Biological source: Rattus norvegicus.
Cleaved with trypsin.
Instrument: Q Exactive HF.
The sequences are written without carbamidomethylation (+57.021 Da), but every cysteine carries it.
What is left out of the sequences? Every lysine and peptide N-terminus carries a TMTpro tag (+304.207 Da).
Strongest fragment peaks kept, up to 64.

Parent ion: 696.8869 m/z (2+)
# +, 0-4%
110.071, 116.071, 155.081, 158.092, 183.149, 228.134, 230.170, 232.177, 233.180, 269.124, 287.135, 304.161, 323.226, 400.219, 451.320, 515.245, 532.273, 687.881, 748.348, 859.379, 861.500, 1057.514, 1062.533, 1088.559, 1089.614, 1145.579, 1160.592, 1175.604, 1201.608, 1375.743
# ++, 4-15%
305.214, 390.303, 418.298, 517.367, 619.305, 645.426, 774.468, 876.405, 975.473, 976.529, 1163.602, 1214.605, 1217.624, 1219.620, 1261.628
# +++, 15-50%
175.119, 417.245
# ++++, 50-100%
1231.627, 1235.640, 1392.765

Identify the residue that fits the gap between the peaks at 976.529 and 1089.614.
A residue mass of 113.084, that of leucine or isoleucine (L/I), matches the observed gap of 113.085.

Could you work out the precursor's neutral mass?
The m/z less the proton mass (1.00728), all multiplied by 2, is 1391.759 Da.

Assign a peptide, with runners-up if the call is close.
  IVQESDLER, 0.99

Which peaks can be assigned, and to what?
  158.092 y1-17
  175.119 y1
  287.135 y2-17
  304.161 y2
  305.214 intact tag
  390.303 a1
  400.219 y3-17
  417.245 y3
  418.298 b1
  515.245 y4-17
  517.367 b2
  532.273 y4
  619.305 y5
  645.426 b3
  687.881 parent-18^2+
  748.348 y6
  774.468 b4
  859.379 y7-17
  861.500 b5
  876.405 y7
  975.473 y8
  976.529 b6
  1089.614 b7
  1392.765 parent

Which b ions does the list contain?
b1, b2, b3, b4, b5, b6 and b7.